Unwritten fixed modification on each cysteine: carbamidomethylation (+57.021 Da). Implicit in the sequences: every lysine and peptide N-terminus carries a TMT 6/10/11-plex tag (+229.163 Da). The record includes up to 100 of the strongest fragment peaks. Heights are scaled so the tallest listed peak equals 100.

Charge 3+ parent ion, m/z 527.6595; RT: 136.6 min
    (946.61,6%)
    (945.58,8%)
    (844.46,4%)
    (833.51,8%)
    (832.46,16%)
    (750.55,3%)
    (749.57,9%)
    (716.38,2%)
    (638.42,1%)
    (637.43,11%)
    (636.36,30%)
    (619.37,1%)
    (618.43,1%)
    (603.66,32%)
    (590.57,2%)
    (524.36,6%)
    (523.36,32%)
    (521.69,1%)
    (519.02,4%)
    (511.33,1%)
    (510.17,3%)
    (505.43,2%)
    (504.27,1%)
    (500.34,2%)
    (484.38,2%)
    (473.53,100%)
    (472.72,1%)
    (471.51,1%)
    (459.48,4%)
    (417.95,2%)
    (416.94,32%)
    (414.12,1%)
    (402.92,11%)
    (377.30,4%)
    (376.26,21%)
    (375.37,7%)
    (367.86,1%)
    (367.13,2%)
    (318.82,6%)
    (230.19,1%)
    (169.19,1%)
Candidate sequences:
1) FVCPVILFK: 99%
Mods: only the fixed ones
Elemental formula: C72[13C]8H127N13[15N]2O15S
Intensity explained: 80%
Bond coverage: 4 of 8
Taxon: Homo sapiens
What each peak is: 375.37 [y4^2], 376.26 [y1], 377.30 [b1], 416.94 [b5^2], 473.53 [y6^2 or b6^2], 523.36 [y2], 524.36 [y2 M+1], 603.66 [b8^2], 636.36 [b3 or y3], 749.57 [y4], 750.55 [y4 M+1], 832.46 [b5], 833.51 [b5 M+1], 945.58 [b6 or y6]

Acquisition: The sample derives from Homo sapiens. Conditions of this sample: fraction: 17. The digesting enzyme was trypsin. The fragmentation method was CID, and the measurements were made on Orbitrap Fusion Lumos. Low-resolution MS/MS; allow 0.5 m/z on fragment masses.